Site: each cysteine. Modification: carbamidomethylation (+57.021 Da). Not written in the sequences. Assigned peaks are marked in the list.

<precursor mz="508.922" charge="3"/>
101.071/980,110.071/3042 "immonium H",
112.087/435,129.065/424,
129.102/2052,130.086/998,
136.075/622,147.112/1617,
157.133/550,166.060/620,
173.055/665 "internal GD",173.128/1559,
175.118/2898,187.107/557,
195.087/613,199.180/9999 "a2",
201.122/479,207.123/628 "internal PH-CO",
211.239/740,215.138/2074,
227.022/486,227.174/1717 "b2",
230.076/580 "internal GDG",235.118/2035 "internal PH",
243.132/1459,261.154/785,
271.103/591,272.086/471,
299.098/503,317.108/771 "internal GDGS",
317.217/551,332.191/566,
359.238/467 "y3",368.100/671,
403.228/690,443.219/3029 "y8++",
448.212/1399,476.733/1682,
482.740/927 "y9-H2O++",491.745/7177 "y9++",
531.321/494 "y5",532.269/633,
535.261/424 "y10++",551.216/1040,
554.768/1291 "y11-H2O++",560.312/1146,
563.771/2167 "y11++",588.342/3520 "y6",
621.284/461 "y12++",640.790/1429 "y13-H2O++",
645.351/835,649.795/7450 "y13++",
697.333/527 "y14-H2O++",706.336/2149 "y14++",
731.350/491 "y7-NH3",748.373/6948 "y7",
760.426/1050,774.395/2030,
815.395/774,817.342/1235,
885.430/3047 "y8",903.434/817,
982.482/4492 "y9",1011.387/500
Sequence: IIGDGSPHCGTAAVR[Methyl]
Confidence: 30%
Next best: anything else (confidence 70%)
Measured neutral mass: 1523.744 Da

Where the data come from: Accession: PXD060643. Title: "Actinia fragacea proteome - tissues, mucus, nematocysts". Source organism: Actinia fragacea. Proteins were proteolysed with trypsin. Which instrument and fragmentation? Q Exactive HF and HCD.